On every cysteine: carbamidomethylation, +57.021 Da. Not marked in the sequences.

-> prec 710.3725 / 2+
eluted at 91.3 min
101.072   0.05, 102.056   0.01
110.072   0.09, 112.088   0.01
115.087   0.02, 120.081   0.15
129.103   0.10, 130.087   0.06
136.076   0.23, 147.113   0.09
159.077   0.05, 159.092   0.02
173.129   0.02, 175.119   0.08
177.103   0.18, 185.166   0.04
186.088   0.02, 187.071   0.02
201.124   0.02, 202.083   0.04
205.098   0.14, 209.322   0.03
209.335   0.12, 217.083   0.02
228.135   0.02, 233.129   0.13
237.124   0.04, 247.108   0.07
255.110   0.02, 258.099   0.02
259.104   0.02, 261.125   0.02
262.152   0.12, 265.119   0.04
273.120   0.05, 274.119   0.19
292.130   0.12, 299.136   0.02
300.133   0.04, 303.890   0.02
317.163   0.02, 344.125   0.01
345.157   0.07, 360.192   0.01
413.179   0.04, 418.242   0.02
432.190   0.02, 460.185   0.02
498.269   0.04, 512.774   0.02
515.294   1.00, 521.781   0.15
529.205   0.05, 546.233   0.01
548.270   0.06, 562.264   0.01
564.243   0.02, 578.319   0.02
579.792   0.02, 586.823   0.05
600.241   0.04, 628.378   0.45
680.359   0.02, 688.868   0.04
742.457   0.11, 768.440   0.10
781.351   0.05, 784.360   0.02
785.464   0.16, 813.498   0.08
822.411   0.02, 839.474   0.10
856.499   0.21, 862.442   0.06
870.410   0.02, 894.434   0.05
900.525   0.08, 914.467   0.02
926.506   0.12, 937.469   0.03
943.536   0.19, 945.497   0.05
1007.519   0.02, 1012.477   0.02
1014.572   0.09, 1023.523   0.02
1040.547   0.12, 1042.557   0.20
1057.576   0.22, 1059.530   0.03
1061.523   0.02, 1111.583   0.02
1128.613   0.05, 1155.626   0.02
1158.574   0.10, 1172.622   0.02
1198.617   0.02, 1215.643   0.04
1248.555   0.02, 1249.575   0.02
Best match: GFSANSAR[+0.9840]LPGVSR 0.99
Formula: C60H98N20O20 | Theoretical neutral mass: 1418.7266 Da | Precursor error: +2.7 ppm | Bonds covered: 12 of 13 | Neutral mass: 1418.730 Da | Residues the ladder does not order: G1-F2
Ions assigned:
y1 175.119
y2 262.152
y4 418.242
y5 515.294
y6 628.378
y7 785.464
y8 856.499
y9 943.536
y10 1057.576
y11 1128.613
y12 1215.643
b2 205.098
b3 292.130
b6 564.243
b11 1059.530
b12^2 579.792
y5-NH3 498.269
y7-NH3 768.440
y8-NH3 839.474
y9-NH3 926.506
y10-NH3 1040.547
y11-NH3 1111.583
y12-NH3 1198.617
b3-H2O 274.119
b4-H2O 345.157
b5-NH3 460.185
b6-H2O 546.233
a2 177.103
SA internal 159.077
AN internal 186.088
NS internal 202.083
SAN-H2O internal 255.110
SAN internal 273.120
immonium R-NH3 112.088
immonium F 120.081

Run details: The sample was sourced from Homo sapiens. Recorded for this sample: material: stimulated saliva; extract: LysC and trypsin digest; method: nano-LC C18 reversed phase, Q Exactive HF, top12 DDA HCD. The digestion used trypsin. Acquired with HCD fragmentation.